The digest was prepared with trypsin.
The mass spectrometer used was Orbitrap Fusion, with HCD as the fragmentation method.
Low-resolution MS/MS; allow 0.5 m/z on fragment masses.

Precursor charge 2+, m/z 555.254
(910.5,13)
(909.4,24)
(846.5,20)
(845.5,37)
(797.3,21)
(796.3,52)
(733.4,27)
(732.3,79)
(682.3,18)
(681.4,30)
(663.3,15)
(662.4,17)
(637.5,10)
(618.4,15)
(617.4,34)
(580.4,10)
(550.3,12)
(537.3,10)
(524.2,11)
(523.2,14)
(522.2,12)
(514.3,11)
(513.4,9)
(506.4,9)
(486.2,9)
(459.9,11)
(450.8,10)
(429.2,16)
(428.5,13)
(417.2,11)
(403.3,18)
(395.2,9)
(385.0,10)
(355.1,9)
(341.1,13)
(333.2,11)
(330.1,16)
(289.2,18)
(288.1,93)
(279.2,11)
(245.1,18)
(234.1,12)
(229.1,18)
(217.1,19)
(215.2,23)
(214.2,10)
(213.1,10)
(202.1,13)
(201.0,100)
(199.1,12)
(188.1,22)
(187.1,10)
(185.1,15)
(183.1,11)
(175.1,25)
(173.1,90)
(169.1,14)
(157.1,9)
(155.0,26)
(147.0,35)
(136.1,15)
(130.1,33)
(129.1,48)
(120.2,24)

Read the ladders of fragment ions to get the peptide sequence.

The precursor ion (m/z 555.254, charge 2+) has a neutral mass of 1108.493 Da.

The y ions, taken from the C-terminus, build up from water plus a proton (19.018):
y1 175.1: +156.1 = R
y2 288.1: +113.0 = L/I
y3 403.3: +115.2 = D
y4 550.3: +147.0 = maybe F, or M(+15.99)
y5 681.4: +131.1 = M
y6 796.3: +114.9 = D
y7 909.4: +113.1 = L/I
Delta (MH+ - last y): 200.1 = a gap that may be A + E, or L/I + S, or T + V (this step gives no order)

b series read N-terminus first; origin at a proton (1.007):
b2 201.0: +200.0 = a gap that may be A + E, or L/I + S, or T + V (this step gives no order)
b4 429.2: +228.2 = a gap that may be D + L/I, or E + V, or M + P, or N + N (this step gives no order)

The steps fix <200.0>LDM<147.0>DLR, where a mass stands for residues that they leave open. L stands for leucine or isoleucine, which have the same mass.

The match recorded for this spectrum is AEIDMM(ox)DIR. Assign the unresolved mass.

200.0 Da is AE, whose residues add up to 200.080.
147.0 Da is M(ox), whose residues add up to 147.035.
The peptide's calculated mass is 1108.489 Da.

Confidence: 0.95
Assigned peaks:
y1: 175.1
y2: 288.1
y3: 403.3
y4: 550.3
y5: 681.4
y5 2+: 341.1
y6: 796.3
y7: 909.4
b2: 201.0
b4: 429.2
y1-H2O: 157.1
b2-H2O: 183.1
a2: 173.1
y6 isotope: 797.3
y7 isotope: 910.5